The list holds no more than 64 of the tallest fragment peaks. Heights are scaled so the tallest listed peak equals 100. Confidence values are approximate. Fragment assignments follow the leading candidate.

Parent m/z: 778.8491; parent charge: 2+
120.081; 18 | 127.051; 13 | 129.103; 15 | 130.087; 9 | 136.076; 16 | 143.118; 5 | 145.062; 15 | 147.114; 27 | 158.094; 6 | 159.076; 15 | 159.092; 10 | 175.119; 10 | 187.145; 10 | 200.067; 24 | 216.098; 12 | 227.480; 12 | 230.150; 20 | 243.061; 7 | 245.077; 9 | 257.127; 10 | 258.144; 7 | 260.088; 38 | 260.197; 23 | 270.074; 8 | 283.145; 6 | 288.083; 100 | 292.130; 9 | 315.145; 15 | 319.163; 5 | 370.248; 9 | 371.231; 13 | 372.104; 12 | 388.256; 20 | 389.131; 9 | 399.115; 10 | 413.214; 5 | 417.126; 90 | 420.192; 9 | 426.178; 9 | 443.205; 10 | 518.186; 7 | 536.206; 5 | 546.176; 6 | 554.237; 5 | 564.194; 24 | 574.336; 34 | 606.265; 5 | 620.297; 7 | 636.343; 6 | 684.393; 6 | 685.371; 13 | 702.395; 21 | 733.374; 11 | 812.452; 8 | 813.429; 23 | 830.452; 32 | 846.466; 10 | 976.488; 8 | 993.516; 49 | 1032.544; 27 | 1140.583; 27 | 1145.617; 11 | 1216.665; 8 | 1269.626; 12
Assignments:
147.11	y1
260.20	y2
388.26	y3
574.34	y4
702.40	y5
830.45	y6
993.52	y7
1140.58	y8
1269.63	y9
288.08	b2
417.13	b3
564.19	b4
129.10	y1-H2O
130.09	y1-NH3
370.25	y3-H2O
371.23	y3-NH3
685.37	y5-NH3
813.43	y6-NH3
976.49	y7-NH3
270.07	b2-H2O
399.12	b3-H2O
145.06	a1
260.09	a2
389.13	a3
245.08	int DE
257.13	int QQ
292.13	int YQ
315.15	int QW
443.21	int QQW
606.27	int YQQW
120.08	imm(F)
136.08	imm(Y)
159.09	imm(W)
Ranked matches:
#1 [Carbamidomethyl]-DDEFYQQWQLK [45%]
#2 DD[Carbamidomethyl]EFYQQWQLK [15%]
#3 D[Carbamidomethyl]DEFYQQWQLK [15%]
#4 anything else [25%]

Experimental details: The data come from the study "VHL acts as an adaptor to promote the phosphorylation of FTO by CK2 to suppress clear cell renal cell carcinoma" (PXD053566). The sample comes from Homo sapiens. The enzyme used for digestion was trypsin. Acquired on Q Exactive HF with HCD.